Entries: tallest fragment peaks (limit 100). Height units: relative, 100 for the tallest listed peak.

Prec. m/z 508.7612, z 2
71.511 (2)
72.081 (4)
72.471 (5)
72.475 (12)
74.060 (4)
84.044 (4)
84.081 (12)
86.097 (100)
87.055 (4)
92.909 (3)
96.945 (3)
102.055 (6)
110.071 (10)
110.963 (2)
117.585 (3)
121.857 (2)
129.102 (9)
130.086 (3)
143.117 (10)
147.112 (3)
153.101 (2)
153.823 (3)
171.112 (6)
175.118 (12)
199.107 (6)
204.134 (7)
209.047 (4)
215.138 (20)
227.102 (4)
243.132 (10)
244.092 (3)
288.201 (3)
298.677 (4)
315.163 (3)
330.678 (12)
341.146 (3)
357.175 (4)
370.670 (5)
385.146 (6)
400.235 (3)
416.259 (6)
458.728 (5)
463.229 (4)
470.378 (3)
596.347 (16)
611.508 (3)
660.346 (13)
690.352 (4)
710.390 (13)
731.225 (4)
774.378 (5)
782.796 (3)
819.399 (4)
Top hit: LENPM[+15.9949]QIR
Est. probability: 99%
PTMs: oxidation on M5
Calculated monoisotopic mass: 1015.5121 Da
Backbone bonds with an ion: 5 of 7
Source protein: Large ribosomal subunit protein uL29 (rpmC, A0A0K2GAK8)
Protein positions: 39-46
Organism: Nitrospira moscoviensis
Precursor neutral mass: 1015.508 Da
Fragment annotation:
  84.04 E-H2O immonium
  86.10 L/I immonium
  87.06 N immonium
  102.06 E immonium
  175.12 y1
  215.14 a2
  243.13 b2
  244.09 int. EN
  288.20 y2
  298.68 y5-CH4SO^2+
  330.68 y5^2+
  341.15 int. ENP
  357.18 b3
  416.26 y3
  596.35 y5-CH4SO
  660.35 y5
  710.39 y6-CH4SO

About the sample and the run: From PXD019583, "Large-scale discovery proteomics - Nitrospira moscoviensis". Species: Nitrospira moscoviensis. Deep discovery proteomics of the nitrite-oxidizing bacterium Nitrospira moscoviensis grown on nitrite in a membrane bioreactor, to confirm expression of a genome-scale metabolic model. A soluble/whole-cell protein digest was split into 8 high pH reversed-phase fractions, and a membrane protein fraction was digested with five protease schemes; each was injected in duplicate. Digest: trypsin. Mass spectrometer: Q Exactive.